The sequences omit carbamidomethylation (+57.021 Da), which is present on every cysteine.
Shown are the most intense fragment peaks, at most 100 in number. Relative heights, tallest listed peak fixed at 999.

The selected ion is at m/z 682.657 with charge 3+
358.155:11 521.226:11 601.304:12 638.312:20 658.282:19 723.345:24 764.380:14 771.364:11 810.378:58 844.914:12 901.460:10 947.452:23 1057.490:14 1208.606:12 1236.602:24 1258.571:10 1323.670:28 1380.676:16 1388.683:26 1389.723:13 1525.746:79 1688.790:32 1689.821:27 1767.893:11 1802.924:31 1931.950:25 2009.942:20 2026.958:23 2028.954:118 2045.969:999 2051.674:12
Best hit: DELYHIISQHSGQSFER
Posterior probability: 0.99
Elemental formula: C89H132N26O30 | Calculated mass: 2044.9603 Da | Explained intensity: 80% | Bond coverage: 8 of 16 | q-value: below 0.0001 | Protein: ATP-dependent Clp protease proteolytic subunit (clpP, A0A1M6RHV8) | Protein's organism: Flavobacterium johnsoniae | Measured neutral mass: 2044.949 Da | Order not shown by the fragments: D1-E2, I7-H10, Q13-R17
Fragment ions:
b3 358.155
b4 521.226
y15³⁺ 601.304
y11²⁺ 638.312
b5 658.282
y6 723.345
b6 771.364
y7 810.378
y14²⁺ 844.914
y15²⁺ 901.460
y9-H2O 1057.490
a10 1208.606
b10 1236.602
y11-NH3 1258.571
b12 1380.676
y12 1388.683
y13 1525.746
y14 1688.790
prec 2045.969

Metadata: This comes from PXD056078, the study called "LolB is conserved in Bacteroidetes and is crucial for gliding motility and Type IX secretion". Biological source: Flavobacterium johnsoniae. Cleavage enzyme: trypsin. Instrument used: timsTOF Pro.